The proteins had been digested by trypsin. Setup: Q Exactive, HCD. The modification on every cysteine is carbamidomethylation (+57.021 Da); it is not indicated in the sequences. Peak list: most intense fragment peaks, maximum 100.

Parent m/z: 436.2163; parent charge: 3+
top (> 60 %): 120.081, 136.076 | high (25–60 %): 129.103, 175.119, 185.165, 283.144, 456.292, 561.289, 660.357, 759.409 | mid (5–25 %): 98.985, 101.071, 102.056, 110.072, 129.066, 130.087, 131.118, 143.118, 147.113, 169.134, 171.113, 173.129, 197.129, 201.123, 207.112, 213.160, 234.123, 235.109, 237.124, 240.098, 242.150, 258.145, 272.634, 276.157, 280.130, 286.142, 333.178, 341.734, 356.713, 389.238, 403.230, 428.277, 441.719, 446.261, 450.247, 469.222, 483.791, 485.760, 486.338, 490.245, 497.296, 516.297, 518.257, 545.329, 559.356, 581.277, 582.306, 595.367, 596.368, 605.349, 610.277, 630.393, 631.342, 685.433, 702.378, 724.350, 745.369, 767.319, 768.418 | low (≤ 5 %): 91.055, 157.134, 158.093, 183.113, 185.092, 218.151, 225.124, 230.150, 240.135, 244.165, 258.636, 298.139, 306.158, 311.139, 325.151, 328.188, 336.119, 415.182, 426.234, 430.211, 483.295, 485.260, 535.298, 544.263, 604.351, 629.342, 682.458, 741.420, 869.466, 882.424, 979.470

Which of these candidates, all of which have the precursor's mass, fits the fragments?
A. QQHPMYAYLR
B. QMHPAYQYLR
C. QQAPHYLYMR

Answer: C, QQAPHYLYMR.

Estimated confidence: 99%
Peak labels: 101.07 a1; 110.07 imm H; 136.08 imm Y; 158.09 y1-NH3; 175.12 y1; 240.10 b2-NH3; 272.63 b5-H2O 2+; 283.14 y4-NH3 2+; 306.16 y2; 311.14 b3-NH3; 430.21 precursor-H2O 3+; 441.72 y6 2+; 469.22 y3; 490.25 y7 2+; 544.26 b5-H2O; 581.28 y9-NH3 2+; 582.31 y4; 745.37 y5; 882.42 y6; 979.47 y7